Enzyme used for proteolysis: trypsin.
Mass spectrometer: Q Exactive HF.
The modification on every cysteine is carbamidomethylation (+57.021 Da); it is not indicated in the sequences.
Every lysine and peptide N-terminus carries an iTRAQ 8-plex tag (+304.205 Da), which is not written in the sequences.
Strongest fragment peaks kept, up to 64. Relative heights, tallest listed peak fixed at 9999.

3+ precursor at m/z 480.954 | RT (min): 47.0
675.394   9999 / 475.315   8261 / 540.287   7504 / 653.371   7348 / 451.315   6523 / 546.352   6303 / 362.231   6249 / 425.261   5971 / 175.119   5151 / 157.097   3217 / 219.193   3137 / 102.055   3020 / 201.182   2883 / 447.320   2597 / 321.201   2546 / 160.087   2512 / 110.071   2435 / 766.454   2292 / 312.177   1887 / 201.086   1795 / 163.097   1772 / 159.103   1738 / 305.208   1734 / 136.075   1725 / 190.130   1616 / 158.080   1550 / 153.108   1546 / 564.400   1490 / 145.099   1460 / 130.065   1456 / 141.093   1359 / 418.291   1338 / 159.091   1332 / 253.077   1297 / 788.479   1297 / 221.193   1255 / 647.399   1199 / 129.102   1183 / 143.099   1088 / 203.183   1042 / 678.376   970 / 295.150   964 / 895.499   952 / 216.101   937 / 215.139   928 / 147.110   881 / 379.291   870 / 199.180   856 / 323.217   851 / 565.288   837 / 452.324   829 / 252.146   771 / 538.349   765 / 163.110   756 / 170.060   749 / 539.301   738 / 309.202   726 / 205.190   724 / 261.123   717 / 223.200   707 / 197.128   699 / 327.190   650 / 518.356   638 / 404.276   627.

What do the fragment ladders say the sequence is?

The neutral mass of the precursor (m/z 480.954, 3+) is 1439.840 Da.

y ions: C-terminus first, starting mass water plus a proton (19.018):
y1 175.119: +156.101 = R
y2 312.177: +137.058 = H
y3 425.261: +113.084 = L/I
y4 540.287: +115.026 = D
y5 653.371: +113.084 = L/I
y6 766.454: +113.083 = L/I
y7 895.499: +129.045 = E
What remains between the final y ion and the whole peptide (MH+)? 545.35 = a mass that would fit L/I + Q, after taking off the terminal +304.21

In the b series, reading runs from the N-terminus and begins at a proton (1.007):
b1 362.231: +361.224 = G with the terminal +304.21
b2 475.315: +113.084 = L/I
b3 546.352: +71.037 = A
b4 675.394: +129.042 = E
b5 788.479: +113.085 = L/I

The spectrum matches GLAEILDIHR, whose calculated mass is 1439.840 Da. The masses do not tell L from I, so that choice is not read from the ladders.

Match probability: 0.99
Labelled peaks:
102.055  immonium E
110.071  immonium H
175.119  y1
201.086  int. AE
295.150  y2-NH3
312.177  y2
327.190  y5(2+)
362.231  b1
425.261  y3
447.320  a2
475.315  b2
518.356  a3
540.287  y4
546.352  b3
647.399  a4
653.371  y5
675.394  b4
766.454  y6
788.479  b5
895.499  y7